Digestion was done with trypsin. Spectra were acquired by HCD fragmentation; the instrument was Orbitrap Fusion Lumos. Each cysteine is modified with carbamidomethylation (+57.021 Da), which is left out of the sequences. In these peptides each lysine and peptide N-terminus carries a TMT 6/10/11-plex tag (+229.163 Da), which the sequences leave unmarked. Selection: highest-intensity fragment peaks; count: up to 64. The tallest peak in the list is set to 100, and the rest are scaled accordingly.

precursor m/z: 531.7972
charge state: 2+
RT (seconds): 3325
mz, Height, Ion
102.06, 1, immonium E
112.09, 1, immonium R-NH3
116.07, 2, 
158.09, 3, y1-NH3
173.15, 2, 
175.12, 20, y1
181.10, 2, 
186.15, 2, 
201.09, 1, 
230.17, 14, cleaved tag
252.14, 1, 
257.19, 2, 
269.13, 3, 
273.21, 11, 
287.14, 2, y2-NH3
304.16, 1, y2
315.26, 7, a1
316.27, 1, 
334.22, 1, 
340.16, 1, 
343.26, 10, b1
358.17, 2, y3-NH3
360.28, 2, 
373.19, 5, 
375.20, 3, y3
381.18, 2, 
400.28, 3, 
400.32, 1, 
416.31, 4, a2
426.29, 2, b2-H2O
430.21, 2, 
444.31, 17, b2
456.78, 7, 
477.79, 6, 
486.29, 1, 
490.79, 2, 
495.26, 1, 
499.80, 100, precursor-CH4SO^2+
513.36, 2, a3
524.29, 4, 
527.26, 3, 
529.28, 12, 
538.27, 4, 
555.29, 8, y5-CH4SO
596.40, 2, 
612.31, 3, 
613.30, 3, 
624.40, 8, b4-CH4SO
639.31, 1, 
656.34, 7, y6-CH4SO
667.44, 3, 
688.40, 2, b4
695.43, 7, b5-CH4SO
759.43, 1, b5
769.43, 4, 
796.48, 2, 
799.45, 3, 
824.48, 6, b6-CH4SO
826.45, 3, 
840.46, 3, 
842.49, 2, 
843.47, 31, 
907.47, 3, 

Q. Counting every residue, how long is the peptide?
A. Residue count: 7.

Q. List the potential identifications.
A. LTPM(+15.99)AER - 99%